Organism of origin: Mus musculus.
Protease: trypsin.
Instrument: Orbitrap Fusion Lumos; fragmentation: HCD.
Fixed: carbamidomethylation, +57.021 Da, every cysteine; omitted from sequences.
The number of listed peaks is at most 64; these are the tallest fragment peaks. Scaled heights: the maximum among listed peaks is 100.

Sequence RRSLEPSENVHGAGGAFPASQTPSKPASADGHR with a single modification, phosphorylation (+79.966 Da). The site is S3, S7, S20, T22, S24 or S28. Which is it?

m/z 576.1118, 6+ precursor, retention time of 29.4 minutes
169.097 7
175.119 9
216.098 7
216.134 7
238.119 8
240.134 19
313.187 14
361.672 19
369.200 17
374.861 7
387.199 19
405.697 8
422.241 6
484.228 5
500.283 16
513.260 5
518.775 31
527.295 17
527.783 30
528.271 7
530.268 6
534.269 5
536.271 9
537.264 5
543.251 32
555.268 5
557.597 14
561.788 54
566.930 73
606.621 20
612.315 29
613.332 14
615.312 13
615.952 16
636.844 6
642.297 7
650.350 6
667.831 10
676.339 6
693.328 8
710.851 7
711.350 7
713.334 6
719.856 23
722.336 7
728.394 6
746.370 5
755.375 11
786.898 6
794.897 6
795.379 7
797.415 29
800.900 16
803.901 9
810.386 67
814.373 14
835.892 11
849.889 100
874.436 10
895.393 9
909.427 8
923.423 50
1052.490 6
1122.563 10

S3, not S7, is consistent with b5++ at 361.672 and b5 at 722.336. S3, not S20, is consistent with b16+++ at 566.930, b16++ at 849.889 and b17++ at 923.423. The modification must be on S3, not on T22, to fit b16+++ at 566.930, b16++ at 849.889 and b17++ at 923.423. site: S3 | peptide: RRS(ph)LEPSENVHGAGGAFPASQTPSKPASADGHR.

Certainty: confident
Matched peaks: y1 = 175.119 | y3 = 369.200 | y4 = 484.228 | y5 = 555.268 | y6 = 642.297 | y7 = 713.334 | y8 = 810.386 | y8++ = 405.697 | y10++ = 513.260 | y11 = 1122.563 | y11++ = 561.788 | y11+++ = 374.861 | y12++ = 612.315 | y13++ = 676.339 | y14++ = 719.856 | y15++ = 755.375 | y16++ = 803.901 | y16+++ = 536.271 | b5 = 722.336 | b5++ = 361.672 | b15++ = 814.373 | b15+++ = 543.251 | b16++ = 849.889 | b16+++ = 566.930 | b17++ = 923.423 | b17+++ = 615.952 | y13-NH3++ = 667.831 | y14-H2O++ = 710.851 | y14-NH3++ = 711.350 | y15-H2O++ = 746.370 | y16-H2O++ = 794.897 | b16-H3PO4++ = 800.900 | b17-H3PO4++ = 874.436 | internal PA = 169.097 | internal SQ = 216.098 | internal SK = 216.134 | internal PSK = 313.187